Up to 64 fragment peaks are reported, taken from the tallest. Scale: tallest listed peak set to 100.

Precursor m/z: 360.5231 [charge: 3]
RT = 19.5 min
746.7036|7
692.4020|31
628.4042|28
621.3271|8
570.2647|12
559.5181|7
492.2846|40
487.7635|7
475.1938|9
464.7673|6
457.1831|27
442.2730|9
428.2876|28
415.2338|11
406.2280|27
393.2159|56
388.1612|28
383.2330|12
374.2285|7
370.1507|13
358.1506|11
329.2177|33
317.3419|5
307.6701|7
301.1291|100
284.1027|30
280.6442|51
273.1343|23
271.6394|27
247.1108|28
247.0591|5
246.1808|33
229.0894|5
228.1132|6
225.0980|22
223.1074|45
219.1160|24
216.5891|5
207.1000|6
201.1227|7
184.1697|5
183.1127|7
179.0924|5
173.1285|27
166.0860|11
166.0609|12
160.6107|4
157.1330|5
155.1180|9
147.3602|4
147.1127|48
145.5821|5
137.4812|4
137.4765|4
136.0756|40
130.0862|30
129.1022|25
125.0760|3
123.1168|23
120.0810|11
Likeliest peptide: SYHSIVM[Oxidation]VK, very strong, 99%
Calculated mass: 1078.5481 Da
Explained intensity: 73%
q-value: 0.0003
Protein's organism: Candidatus Thiodictyon
Observed mass: 1078.547 Da
Residues whose order the peaks leave open: S1-Y2
Annotation: 129.1022: y1-H2O; 130.0862: y1-NH3; 136.0756: imm(Y); 147.1127: y1; 173.1285: int(SI-CO); 183.1127: int(SI-H2O); 201.1227: int(SI); 219.1160: int(VM[Oxidation]-CO); 223.1074: a2; 225.0980: int(HS); 246.1808: y2; 247.1108: int(VM[Oxidation]); 273.1343: int(YH-CO); 301.1291: int(YH); 329.2177: y3-CH4SO; 370.1507: b3-H2O; 383.2330: y7-CH4SO 2+; 388.1612: b3; 393.2159: y3; 406.2280: y7-H2O 2+; 415.2338: y7 2+; 428.2876: y4-CH4SO; 457.1831: b4-H2O; 475.1938: b4; 487.7635: y8-H2O 2+; 492.2846: y4; 570.2647: b5-H2O; 628.4042: y6-CH4SO; 692.4020: y6

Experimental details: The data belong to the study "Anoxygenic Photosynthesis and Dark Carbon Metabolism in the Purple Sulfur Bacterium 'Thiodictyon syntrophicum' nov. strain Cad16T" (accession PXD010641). The specimen is from Candidatus Thiodictyon syntrophicum str. Cad16. Experimental condition: strain: Cad16T; genome: GCA_002813775.1; material: cells from in situ dialysis bag culture; medium: autotrophic Pfennig's medium II; setting: Lake Cadagno chemocline, in situ. Proteins were cut into peptides with trypsin. Note that the data were acquired on Q Exactive with HCD fragmentation.